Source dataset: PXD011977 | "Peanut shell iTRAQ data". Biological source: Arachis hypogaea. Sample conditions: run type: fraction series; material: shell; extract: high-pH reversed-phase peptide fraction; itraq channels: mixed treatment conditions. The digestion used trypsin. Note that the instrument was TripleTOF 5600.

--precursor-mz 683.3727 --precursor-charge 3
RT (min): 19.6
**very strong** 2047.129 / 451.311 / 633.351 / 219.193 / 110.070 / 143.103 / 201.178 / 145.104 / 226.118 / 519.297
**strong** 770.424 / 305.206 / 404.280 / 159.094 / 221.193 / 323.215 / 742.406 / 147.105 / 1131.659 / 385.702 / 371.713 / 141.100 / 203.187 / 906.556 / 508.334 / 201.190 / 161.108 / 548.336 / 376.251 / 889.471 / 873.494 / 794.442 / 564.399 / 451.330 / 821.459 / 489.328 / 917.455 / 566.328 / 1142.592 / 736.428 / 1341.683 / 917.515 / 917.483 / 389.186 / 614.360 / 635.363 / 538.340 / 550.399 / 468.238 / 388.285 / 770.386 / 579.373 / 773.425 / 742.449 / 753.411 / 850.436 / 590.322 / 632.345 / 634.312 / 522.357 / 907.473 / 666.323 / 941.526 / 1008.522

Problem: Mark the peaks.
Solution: 451.311 y1; 633.351 b3; 110.070 imm(H); 770.424 b4; 404.280 b1; 1131.659 y7; 385.702 b4^2+; 906.556 y5; 566.328 y7^2+; 1142.592 b7; 917.483 b5

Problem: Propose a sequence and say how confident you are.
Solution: [iTRAQ8plex]-VDNHFPQLENVK[iTRAQ8plex]
Chance of being right: 0.90

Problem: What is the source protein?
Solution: MICOS complex subunit MIC60 (Ahy_A03g011917, A0A445DS28), residues 141 to 152.

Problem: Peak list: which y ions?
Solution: y1, y5 and y7.

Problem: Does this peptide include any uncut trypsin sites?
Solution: Count: 0.

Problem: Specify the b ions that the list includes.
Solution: b1, b3, b4, b5 and b7.